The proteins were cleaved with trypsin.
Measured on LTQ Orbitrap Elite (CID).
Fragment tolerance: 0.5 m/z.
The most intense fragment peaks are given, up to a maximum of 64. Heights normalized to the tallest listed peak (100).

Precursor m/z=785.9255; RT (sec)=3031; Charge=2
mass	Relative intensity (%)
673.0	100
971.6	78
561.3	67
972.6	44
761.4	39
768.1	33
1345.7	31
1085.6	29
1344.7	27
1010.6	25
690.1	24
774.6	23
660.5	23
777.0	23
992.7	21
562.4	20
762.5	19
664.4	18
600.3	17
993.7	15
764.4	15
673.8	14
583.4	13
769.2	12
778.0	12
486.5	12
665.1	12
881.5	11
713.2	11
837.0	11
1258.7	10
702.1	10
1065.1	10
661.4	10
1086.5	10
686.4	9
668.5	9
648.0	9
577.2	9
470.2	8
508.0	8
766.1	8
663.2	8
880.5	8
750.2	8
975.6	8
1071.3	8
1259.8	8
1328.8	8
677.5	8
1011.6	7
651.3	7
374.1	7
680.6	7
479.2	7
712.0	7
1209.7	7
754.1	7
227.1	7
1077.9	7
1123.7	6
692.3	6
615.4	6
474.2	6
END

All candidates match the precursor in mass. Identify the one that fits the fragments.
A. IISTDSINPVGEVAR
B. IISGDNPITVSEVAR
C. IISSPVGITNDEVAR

Answer: B
For the b and y ions, the match counts are 4 for A, 12 for B and 4 for C.

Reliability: confident, 99%
Explained peaks: b2 227.1, y4 474.2, y9++ or b5 486.5, y5 561.3, y5 iso1 562.4, b6-NH3 583.4, b6 600.3, y6 660.5, y6 iso1 661.4, y13++ 673.0, y7 761.4, y7 iso1 762.5, parent-H2O++ 777.0, y9 971.6, y9 iso1 972.6, b10 1010.6, b10 iso1 1011.6, y10 1085.6, y10 iso1 1086.5, b12-NH3 1209.7, y13 1344.7